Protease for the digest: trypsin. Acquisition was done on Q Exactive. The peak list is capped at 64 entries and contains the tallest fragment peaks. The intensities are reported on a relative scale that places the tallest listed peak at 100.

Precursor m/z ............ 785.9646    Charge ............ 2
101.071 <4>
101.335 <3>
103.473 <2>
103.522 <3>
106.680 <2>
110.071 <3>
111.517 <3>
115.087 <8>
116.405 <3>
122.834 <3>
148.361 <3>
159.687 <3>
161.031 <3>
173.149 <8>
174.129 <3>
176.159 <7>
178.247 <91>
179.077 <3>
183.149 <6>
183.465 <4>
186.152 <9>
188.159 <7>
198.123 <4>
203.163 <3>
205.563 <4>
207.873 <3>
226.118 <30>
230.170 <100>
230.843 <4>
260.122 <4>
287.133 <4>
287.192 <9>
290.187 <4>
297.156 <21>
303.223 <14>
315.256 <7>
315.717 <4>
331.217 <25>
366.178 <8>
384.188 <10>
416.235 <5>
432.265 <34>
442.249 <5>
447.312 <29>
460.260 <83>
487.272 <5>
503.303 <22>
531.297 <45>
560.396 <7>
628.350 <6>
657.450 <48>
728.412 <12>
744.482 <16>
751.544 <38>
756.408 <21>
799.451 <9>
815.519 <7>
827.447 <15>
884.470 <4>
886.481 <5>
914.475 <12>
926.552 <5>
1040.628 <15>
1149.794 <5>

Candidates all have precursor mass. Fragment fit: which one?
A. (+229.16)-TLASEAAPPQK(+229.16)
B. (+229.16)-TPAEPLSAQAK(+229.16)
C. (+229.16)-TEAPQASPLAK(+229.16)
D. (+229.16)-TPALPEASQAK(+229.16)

Option C, (+229.16)-TEAPQASPLAK(+229.16).

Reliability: confident, 99%
Annotated peaks:
imm(Q): 101.071
PQ-28 internal: 198.123
PQ internal: 226.118
intact tag: 230.170
QAS internal: 287.133
APQ internal: 297.156
a1: 303.223
b1: 331.217
PQAS internal: 384.188
a2: 432.265
b2-18: 442.249
y2: 447.312
b2: 460.260
a3: 503.303
b3: 531.297
y3: 560.396
b4: 628.350
y4: 657.450
a5: 728.412
y5: 744.482
b5: 756.408
a6: 799.451
y6: 815.519
b6: 827.447
a7: 886.481
b7: 914.475
y7-17: 926.552
y8: 1040.628